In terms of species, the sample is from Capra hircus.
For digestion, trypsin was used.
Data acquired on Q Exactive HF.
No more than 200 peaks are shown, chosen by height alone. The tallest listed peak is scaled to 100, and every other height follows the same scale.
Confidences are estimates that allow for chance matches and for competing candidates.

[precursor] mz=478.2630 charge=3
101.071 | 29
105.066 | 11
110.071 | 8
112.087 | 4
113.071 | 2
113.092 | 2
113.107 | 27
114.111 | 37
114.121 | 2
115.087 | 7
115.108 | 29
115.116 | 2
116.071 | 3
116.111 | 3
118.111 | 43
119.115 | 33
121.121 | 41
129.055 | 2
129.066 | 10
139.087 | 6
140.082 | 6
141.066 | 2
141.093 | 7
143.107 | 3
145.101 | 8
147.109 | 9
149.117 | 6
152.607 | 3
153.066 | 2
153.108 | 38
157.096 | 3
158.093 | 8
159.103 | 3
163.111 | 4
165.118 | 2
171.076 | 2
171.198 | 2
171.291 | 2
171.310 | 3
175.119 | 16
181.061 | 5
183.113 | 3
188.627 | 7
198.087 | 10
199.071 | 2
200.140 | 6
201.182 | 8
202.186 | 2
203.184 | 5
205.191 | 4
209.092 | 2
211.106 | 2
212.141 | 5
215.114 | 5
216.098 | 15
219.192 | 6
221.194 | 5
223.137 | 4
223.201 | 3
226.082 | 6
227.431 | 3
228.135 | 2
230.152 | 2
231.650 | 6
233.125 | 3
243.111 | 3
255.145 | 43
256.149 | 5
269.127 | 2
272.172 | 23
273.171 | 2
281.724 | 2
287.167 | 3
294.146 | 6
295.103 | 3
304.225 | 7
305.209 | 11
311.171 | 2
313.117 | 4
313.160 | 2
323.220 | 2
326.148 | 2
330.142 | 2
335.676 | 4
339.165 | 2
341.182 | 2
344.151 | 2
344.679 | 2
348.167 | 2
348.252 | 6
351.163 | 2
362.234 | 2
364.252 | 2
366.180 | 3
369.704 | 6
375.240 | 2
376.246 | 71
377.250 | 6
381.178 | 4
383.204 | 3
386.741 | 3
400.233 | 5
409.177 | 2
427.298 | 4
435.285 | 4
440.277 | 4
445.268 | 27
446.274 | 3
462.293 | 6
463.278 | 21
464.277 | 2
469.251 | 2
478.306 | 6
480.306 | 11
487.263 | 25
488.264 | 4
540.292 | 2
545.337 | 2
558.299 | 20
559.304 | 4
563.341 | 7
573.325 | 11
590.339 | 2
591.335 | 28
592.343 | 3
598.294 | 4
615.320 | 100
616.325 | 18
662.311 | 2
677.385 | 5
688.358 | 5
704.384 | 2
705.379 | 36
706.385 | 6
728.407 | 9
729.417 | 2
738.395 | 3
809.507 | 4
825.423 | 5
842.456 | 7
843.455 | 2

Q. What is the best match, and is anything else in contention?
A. (+304.21)-ASQNLGASQPR [99%]

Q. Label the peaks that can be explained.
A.
175.119: y1
272.172: y2
400.233: y3
487.263: y4
558.299: y5
615.320: y6
728.407: y7
842.456: y8
376.246: b1
463.278: b2
591.335: b3
705.379: b4
158.093: y1-17
255.145: y2-17
383.204: y3-17
469.251: y4-18
540.292: y5-18
598.294: y6-17
825.423: y8-17
445.268: b2-18
573.325: b3-18
688.358: b4-17
348.252: a1
435.285: a2
563.341: a3
677.385: a4
129.066: internal GA
198.087: internal SQ-18
200.140: internal NL-28
215.114: internal QN-28
216.098: internal SQ
228.135: internal NL
243.111: internal QN
330.142: internal SQN
101.071: Imm-Q
112.087: Imm-R-17
113.107: reporter ion
114.111: reporter ion
114.121: reporter ion
115.108: reporter ion
115.116: reporter ion
116.111: reporter ion
118.111: reporter ion
119.115: reporter ion
121.121: reporter ion
256.149: y2-17 13C
377.250: b1 13C
446.274: b2-18 13C
464.277: b2 13C
488.264: y4 13C
559.304: y5 13C
592.343: b3 13C
616.325: y6 13C
706.385: b4 13C
843.455: y8 13C

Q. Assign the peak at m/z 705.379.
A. The identity of the m/z 705.379 peak is b4: the first 4 residues (ASQN), charge 1+.

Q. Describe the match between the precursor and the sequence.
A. That is an error of -4.5 ppm, since the calculated m/z is 478.2652.

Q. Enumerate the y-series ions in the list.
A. y1, y2, y3, y4, y5, y6, y7 and y8.

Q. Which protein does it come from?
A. MAGE family member D1 (MAGED1, A0A452EX57), residues 463 to 473.